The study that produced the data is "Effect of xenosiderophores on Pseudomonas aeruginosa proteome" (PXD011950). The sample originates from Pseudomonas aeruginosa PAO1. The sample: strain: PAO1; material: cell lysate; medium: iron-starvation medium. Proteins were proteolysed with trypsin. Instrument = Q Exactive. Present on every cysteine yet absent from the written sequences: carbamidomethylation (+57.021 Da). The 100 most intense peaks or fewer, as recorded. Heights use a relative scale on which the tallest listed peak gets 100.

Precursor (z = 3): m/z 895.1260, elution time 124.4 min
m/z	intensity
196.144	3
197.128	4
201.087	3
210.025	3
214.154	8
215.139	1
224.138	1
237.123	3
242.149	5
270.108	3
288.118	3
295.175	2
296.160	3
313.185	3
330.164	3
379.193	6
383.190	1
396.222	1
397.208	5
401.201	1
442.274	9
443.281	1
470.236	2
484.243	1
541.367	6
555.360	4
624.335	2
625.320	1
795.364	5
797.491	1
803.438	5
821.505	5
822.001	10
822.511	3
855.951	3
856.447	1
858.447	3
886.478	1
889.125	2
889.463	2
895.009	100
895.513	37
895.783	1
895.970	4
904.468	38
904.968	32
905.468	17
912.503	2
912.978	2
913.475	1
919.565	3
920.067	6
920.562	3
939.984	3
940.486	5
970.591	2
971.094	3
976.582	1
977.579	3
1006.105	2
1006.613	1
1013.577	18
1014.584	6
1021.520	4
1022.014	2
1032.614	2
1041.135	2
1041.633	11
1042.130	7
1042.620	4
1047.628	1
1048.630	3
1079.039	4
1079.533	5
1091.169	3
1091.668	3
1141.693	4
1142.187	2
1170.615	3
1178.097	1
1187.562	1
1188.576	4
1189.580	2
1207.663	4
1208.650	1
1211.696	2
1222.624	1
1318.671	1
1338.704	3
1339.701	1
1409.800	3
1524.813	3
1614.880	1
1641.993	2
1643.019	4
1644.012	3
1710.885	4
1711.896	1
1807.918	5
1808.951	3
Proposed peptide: QIATLDYAPPFQMGHPLPFELAAR (0.99)
Modified residues: none
Precursor error: -2.5 ppm
Intensity explained: 40%
Cleavages seen: 11 of 23
Protein: Probable pyridoxal-dependent aminotransferase (PA5313, Q9HTP1)
Residues: 74-97
Species: Pseudomonas aeruginosa
Measured neutral mass: 2682.356 Da
Stretches of unproven order: Q1-I2, T4-L5, P10-Q12, G14-H15, P16-L17, P18-R24
Assigned peaks: internal TL-H2O (197.128), a2 (214.154), internal TL (215.139), b2-H2O (224.138), b2 (242.149), b3-H2O (295.175), b3-NH3 (296.160), b3 (313.185), internal TLD (330.164), b4-H2O (396.222), b4-NH3 (397.208), internal ATLD (401.201), internal PPFQ (470.236), b6-H2O (624.335), b6-NH3 (625.320), y7 (803.438), y15++ (855.951), y15++ isotope (856.447), b8-H2O (858.447), prec-H2O+++ (889.125), prec-H2O+++ isotope (889.463), y16++ (904.468), y16++ isotope (904.968), y16++ 2nd isotope (905.468), y17++ (939.984), y17++ isotope (940.486), y9 (1013.577), y9 isotope (1014.584), y18++ (1021.520), y18++ isotope (1022.014), y19++ (1079.039), y19++ isotope (1079.533), y11 (1207.663), y12 (1338.704), y12 isotope (1339.701), y15 (1710.885), y15 isotope (1711.896), y16 (1807.918)